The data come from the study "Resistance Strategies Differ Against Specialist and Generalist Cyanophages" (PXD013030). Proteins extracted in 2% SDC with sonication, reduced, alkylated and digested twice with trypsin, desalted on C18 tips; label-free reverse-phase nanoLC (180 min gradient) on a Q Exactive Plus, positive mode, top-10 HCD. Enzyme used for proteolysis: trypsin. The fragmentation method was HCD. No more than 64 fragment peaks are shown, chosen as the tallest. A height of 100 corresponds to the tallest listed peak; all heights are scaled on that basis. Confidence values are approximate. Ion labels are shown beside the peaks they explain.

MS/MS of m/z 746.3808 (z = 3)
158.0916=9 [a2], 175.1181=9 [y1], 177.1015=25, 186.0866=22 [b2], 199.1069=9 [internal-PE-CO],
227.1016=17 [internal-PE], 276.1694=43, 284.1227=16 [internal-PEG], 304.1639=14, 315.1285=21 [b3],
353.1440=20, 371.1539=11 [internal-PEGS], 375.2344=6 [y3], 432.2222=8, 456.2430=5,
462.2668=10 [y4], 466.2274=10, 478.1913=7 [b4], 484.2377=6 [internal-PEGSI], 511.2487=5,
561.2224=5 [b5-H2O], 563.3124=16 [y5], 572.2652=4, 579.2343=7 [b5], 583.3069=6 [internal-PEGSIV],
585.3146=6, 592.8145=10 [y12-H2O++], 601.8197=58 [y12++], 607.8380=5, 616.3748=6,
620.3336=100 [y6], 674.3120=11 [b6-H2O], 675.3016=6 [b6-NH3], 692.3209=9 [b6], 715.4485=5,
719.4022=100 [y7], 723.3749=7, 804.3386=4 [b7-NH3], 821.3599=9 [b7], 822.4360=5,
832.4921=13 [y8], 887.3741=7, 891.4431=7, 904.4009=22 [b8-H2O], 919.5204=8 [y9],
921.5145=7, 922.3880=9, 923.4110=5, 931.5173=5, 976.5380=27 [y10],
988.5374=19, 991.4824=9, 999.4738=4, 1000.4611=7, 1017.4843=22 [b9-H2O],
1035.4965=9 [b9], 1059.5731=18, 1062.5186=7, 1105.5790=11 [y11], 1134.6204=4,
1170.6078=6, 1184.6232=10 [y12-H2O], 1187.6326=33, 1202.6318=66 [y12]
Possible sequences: {"NAEYTLETLPEGSIVGTSSLR": 0.99}
PTMs: none
Calculated monoisotopic mass: 2236.1223 Da
Error: -0.8 ppm
Intensity explained: 68%
Bonds covered: 17 of 20
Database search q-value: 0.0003
Measured neutral mass: 2236.121 Da